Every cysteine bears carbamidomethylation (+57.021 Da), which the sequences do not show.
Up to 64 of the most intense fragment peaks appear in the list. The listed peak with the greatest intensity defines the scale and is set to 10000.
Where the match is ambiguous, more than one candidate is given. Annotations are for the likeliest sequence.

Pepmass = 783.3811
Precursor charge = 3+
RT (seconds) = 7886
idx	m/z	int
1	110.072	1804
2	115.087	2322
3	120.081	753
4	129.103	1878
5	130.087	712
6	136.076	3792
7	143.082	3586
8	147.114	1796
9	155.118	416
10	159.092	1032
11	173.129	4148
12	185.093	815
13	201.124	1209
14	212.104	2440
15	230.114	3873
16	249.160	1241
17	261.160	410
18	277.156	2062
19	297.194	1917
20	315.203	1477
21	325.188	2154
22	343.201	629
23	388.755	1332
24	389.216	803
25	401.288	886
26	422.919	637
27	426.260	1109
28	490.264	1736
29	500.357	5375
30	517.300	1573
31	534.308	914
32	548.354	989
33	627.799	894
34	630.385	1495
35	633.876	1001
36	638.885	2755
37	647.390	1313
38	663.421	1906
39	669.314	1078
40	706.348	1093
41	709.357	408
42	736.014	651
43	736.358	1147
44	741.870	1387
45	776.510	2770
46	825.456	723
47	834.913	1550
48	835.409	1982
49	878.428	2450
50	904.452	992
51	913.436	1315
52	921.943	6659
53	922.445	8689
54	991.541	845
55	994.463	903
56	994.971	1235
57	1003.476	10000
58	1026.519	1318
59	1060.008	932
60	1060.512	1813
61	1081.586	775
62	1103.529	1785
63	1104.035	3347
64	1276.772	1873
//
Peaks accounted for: 147.114 -> y1 +K, 389.216 -> y4 +GGQ, 490.264 -> y5 +T, 706.348 -> y12^2, 741.870 -> y13^2 +A, 834.913 -> y14^2 +W, 878.428 -> y15^2 +S, 921.943 -> y16^2 +S, 1003.476 -> y17^2 +Y, 1060.008 -> y18^2 +I, 1103.529 -> y19^2 +S, 143.082 -> b2 +AA, 230.114 -> b3 +S, 343.201 -> b4 +I, 129.103 -> y1-H2O, 130.087 -> y1-NH3, 913.436 -> y16-NH3^2, 994.463 -> y17-H2O^2, 994.971 -> y17-NH3^2, 212.104 -> b3-H2O, 325.188 -> b4-H2O, 115.087 -> a2, 315.203 -> a4, 173.129 -> SI-CO internal, 201.124 -> SI internal, 249.160 -> IY-CO internal, 277.156 -> IY internal, 110.072 -> immonium H, 136.076 -> immonium Y, 159.092 -> immonium W, 835.409 -> y14^2 iso1, 922.445 -> y16^2 iso1, 1060.512 -> y18^2 iso1, 1104.035 -> y19^2 iso1
Peptide call: AASIYSSWAEEQRHLETGGQK
Estimated confidence: 99%
Alternatives: -
Mods: none
Molecular formula: C101H154N30O35
Monoisotopic mass: 2347.1193 Da
Error: +0.9 ppm
Matched intensity: 68%
Bonds covered: 11 of 20
From protein: Golgi-specific brefeldin A-resistance guanine nucleotide exchange factor 1 (GBF1, Q92538)
Location: 1510-1530
Protein's organism: Homo sapiens
Order taken from the database: E10-E16, G18-Q20

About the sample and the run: The sample was prepared from Homo sapiens. Note that fragmentation was by HCD.